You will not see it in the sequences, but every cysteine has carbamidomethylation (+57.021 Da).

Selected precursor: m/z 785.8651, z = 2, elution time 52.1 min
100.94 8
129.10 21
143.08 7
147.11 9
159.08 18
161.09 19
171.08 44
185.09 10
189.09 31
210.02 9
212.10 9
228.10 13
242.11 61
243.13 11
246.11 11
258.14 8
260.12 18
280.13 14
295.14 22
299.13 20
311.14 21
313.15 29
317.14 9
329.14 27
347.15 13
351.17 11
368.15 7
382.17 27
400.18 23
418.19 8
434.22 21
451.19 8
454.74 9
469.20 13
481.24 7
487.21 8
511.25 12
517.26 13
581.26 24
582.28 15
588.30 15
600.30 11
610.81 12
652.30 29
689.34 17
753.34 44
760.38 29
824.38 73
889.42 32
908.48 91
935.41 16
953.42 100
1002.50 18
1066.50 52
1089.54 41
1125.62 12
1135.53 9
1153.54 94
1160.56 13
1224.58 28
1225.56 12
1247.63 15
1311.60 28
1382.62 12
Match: TSASASLEATAM[Oxidation]GTEK [secure]
Mods: oxidation on M12
Matched intensity: 71%
Bonds covered: 12 of 15
Protein: Vexin (VXN, Q8TAG6)
Protein positions: 125-140
Species: Homo sapiens
Ion assignments: y1-18 at 129.10; y1 at 147.11; internal-SA at 159.08; a2 at 161.09; b2-18 at 171.08; b2 at 189.09; internal-SAS-18 at 228.10; b3-18 at 242.11; internal-LE at 243.13; internal-SAS at 246.11; y2-18 at 258.14; b3 at 260.12; internal-SASA at 317.14; b4-18 at 329.14; b4 at 347.15; b5-18 at 400.18; b5 at 418.19; y4 at 434.22; b6-18 at 487.21; y5-64 at 517.26; y5 at 581.26; y6-64 at 588.30; b7-18 at 600.30; y6 at 652.30; y7-64 at 689.34; y7 at 753.34; y8-64 at 760.38; y8 at 824.38; y9-64 at 889.42; y9-18 at 935.41; y9 at 953.42; y10-64 at 1002.50; y10 at 1066.50; y11-64 at 1089.54; y11-18 at 1135.53; y11 at 1153.54; y12 at 1224.58; y13 at 1311.60

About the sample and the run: The sample comes from Homo sapiens. Digestion was done with trypsin. Fragmented by HCD.